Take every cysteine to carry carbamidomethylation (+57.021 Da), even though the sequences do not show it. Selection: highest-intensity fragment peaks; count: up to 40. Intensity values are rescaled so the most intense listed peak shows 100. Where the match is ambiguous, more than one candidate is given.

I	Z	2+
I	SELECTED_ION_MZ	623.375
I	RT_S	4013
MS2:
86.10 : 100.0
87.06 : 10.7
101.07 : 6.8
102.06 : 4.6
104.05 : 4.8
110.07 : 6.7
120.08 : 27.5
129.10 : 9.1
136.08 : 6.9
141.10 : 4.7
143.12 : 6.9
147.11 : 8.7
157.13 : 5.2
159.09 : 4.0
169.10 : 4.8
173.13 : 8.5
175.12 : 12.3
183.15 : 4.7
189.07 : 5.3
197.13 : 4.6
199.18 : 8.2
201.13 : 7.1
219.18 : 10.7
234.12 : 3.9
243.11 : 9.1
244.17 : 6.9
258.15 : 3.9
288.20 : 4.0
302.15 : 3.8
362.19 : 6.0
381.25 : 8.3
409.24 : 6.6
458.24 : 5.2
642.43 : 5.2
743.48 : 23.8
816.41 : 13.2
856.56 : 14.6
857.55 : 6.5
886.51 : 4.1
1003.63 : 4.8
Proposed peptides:
* GANFLTQILLR | 0.99
Cleavages seen: 6 of 10
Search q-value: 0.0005
Species: Homo sapiens
Assignments: 175.12 (y1), 288.20 (y2), 642.43 (y5), 743.48 (y6), 856.56 (y7), 1003.63 (y8), 243.11 (b3), 101.07 (a2), 86.10 (immonium L/I), 87.06 (immonium N), 120.08 (immonium F)

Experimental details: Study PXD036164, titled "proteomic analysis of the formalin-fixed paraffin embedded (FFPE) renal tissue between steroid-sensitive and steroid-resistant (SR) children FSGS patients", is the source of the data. Origin (species): Homo sapiens. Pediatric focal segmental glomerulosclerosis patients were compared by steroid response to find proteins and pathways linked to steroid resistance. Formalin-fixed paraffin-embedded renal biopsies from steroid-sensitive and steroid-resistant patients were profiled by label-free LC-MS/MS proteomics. Experimental condition: material: kidney biopsy, formalin-fixed paraffin-embedded; clinical group: focal segmental glomerulosclerosis (children). Proteins were cut into peptides with trypsin. How were the spectra acquired? On Q Exactive HF, using HCD.